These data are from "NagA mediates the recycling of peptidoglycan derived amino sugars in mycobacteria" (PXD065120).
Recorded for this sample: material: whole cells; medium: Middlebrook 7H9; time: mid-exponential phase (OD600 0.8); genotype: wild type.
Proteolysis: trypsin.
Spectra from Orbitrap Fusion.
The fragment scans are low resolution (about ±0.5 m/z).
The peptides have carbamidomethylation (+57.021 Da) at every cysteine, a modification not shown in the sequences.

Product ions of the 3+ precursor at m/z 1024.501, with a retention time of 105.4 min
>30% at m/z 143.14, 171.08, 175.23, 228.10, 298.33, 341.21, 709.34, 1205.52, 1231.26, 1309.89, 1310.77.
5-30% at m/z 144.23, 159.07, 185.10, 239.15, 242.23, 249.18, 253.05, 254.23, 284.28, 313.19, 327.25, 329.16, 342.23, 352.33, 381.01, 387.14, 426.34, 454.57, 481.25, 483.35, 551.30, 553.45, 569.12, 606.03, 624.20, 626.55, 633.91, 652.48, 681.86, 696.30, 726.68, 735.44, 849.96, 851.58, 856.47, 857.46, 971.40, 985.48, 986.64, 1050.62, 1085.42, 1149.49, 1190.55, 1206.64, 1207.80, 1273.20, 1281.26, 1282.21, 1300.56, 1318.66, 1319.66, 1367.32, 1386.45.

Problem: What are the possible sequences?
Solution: AVLGLGTGWFELEHDQLGYEFGTFTQR
Probability: 99%
Also possible: none

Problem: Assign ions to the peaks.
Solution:
* 143.14 = a2
* 159.07 = immonium W
* 171.08 = b2
* 175.23 = y1
* 284.28 = b3
* 313.19 = a4
* 341.21 = b4
* 387.14 = y3-NH3
* 426.34 = a5
* 483.35 = a6
* 551.30 = y4
* 652.48 = y5
* 709.34 = y6
* 849.96 = y14++
* 856.47 = y7
* 971.40 = y16++
* 985.48 = y8
* 1205.52 = y10
* 1206.64 = y10 isotope
* 1281.26 = y21++
* 1300.56 = y22-H2O++ or y11-H2O
* 1309.89 = y22++
* 1318.66 = y11
* 1319.66 = y11 isotope

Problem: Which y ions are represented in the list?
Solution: y1, y4, y5, y6, y7, y8, y10, y11, y14, y16, y21 and y22.

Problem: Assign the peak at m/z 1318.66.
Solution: m/z 1318.66 is due to y11, that is, the last 11 residues (LGYEFGTFTQR), charge 1+.

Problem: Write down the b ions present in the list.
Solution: b2, b3 and b4.

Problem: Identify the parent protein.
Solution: Luciferase-like oxidoreductase (MSMEI_3535, I7FMR4), residues 108 to 134.